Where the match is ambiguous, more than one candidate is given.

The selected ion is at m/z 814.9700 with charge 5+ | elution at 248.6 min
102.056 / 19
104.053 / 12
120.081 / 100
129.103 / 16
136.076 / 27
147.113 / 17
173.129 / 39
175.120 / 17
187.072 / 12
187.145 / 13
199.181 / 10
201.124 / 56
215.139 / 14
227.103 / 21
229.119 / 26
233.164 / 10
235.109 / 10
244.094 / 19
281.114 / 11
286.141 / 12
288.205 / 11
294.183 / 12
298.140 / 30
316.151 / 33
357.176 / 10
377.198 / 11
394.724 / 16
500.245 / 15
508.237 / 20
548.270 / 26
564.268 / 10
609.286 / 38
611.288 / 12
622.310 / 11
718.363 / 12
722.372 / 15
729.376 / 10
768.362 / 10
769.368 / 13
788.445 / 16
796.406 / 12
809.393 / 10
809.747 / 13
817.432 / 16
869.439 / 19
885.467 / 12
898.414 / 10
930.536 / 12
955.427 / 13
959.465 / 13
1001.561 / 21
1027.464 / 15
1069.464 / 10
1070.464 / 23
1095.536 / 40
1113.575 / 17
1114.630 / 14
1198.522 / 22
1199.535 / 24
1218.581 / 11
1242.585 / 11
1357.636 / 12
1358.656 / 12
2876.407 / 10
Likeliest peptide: SLGQNPTEAELQDMINEVDADGN[Deamidated]GTIDFPEFLTMMAR, 65%; or SLGQNPTEAELQDMIN[Deamidated]EVDADGNGTIDFPEFLTMMAR, 15%; or SLGQNPTEAELQ[Deamidated]DMINEVDADGNGTIDFPEFLTMMAR, 10%; or something else, 10%
These differ only in where the modification sits.
Fragment ions under the best match: 102.056 (Imm-E), 104.053 (Imm-M), 120.081 (Imm-F), 173.129 (a2), 175.120 (y1), 201.124 (b2), 244.094 (internal ADG), 286.141 (internal VDA), 357.176 (internal LQD), 377.198 (y3), 500.245 (b5), 508.237 (y4), 548.270 (y9(2+)), 609.286 (y5), 722.372 (y6), 869.439 (y7), 1027.464 (b10), 1095.536 (y9), 1357.636 (y11)

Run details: Sampled organism(s): Homo sapiens. The sample: material: cells; extract: HLA class I bound peptides (immunoprecipitation); fraction: SCX fraction 1. Fragmentation method: HCD.